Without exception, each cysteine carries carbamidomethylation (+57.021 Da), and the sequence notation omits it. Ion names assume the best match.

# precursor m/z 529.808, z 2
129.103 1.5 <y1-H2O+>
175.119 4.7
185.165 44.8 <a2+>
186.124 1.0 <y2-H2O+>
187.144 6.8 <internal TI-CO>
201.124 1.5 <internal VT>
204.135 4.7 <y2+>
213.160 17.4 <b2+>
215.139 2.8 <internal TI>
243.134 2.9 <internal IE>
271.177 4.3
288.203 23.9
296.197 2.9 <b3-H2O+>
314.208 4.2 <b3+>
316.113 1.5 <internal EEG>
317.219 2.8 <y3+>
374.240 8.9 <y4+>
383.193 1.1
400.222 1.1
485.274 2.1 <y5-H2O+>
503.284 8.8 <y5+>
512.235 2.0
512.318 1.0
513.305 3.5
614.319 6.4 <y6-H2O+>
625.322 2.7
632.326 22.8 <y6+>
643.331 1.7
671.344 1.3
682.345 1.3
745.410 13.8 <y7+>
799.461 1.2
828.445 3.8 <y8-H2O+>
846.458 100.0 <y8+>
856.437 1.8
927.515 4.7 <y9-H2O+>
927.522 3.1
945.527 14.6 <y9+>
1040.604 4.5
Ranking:
- IVTIEEGLGK [firm]
Mods: none | Chemical formula: C47H83N11O16 | Calculated mass: 1057.6019 Da | Cleavages seen: 8 of 9 | Precursor neutral mass: 1057.601 Da

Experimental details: Species in the dataset: Spodoptera frugiperda and Trichoplusia ni. Sample conditions: strain: High Five; material: cells; extract: tryptic peptides, high pH reversed-phase prefractionated; method: MaxQuant Andromeda peak list, HCD FTMS. The proteins had been digested by trypsin. The software merged each recognised isotope cluster into one peak at charge 1.